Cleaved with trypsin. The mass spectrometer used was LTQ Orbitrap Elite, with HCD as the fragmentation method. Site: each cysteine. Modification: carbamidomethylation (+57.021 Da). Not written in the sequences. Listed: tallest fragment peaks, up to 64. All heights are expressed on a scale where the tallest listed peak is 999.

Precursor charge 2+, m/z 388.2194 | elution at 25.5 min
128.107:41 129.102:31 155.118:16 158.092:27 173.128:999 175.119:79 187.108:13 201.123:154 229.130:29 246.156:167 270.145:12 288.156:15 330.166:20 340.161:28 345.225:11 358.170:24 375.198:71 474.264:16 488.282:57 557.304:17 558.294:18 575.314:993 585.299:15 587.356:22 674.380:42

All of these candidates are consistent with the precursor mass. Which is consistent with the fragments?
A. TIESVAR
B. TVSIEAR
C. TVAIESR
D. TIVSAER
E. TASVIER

B, peptide TVSIEAR. Matched fragment ions of the b and y series: 4 for A, 8 for B, 5 for C, 3 for D and 2 for E.

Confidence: 0.99
Peak annotations: y1-NH3 = 158.092, a2 = 173.128, y1 = 175.119, internal-VS = 187.108, b2 = 201.123, y2-NH3 = 229.130, y2 = 246.156, b3-H2O = 270.145, b3 = 288.156, internal-SIE = 330.166, y3-NH3 = 358.170, y3 = 375.198, y4 = 488.282, y5-H2O = 557.304, y5 = 575.314, y6 = 674.380